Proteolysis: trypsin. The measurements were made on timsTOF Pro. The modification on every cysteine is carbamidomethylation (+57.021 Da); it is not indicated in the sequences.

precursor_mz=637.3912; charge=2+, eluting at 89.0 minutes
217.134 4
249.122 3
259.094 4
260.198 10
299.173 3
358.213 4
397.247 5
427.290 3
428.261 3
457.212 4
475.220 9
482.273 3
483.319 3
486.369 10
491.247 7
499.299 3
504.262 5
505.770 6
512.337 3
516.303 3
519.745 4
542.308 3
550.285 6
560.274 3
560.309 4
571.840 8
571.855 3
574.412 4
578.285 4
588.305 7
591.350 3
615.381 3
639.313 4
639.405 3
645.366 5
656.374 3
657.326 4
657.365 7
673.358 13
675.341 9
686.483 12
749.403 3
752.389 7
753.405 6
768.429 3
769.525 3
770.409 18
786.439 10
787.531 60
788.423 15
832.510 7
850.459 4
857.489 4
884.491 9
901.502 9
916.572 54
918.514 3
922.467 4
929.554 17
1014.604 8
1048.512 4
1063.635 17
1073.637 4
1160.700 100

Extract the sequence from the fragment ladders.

Neutral mass 1272.768 Da (precursor m/z 637.3912, 2+).

y series, reading in from the C-terminus, initial value water plus a proton (19.018):
y2 260.198: +241.180 = perhaps K + L/I (order unknown)
y4 486.369: +226.171 = maybe L/I + L/I
y6 686.483: +200.114 = perhaps L/I + S, or T + V (order unknown)
y7 787.531: +101.048 = T
y8 916.572: +129.041 = E
y9 1063.635: +147.063 = F
y10 1160.700: +97.065 = P
Going from the last y ion to the whole peptide (MH+): 113.08 = L/I

b ions in order from the N-terminus, measured from a proton (1.007):
b? 358.213: +357.206 = unidentified residues
b? 588.305: +230.092 = perhaps E + T, or M + V (order unknown)
b? 788.423: +200.118 = perhaps L/I + S, or T + V (order unknown)
b? 901.502: +113.079 = L/I
b? 1014.604: +113.102 = L/I
Last b ion to MH+ minus water: 241.16 = perhaps K + L/I, or L/I + Q (order unknown)

Partial sequence: LPFET[200.118 Da]LL[241.180 Da]. Leu and Ile weigh the same, so both are written L.

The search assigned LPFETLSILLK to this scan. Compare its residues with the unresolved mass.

Gap 200.118 -> LS (200.116)
Gap 241.180 -> LK (241.179)
The whole peptide comes to 1272.769 Da, against 1272.768 measured.

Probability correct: 0.95
Explained peaks: y(10) at 1160.700 | y(7) at 787.531 | y(8) at 916.572 | b(7)-18 at 770.409 | y(9) at 1063.635 | b(7) at 788.423 | y(6) at 686.483 | y(2) at 260.198 | y(4) at 486.369 | b(8) at 901.502 | PFETLS internal at 675.341 | PFET internal at 475.220 | b(9) at 1014.604 | y(10)-18^2 at 571.840 | b(5) at 588.305 | b(3) at 358.213 | a(5) at 560.309 | LSIL internal at 427.290 | y(7)-18 at 769.525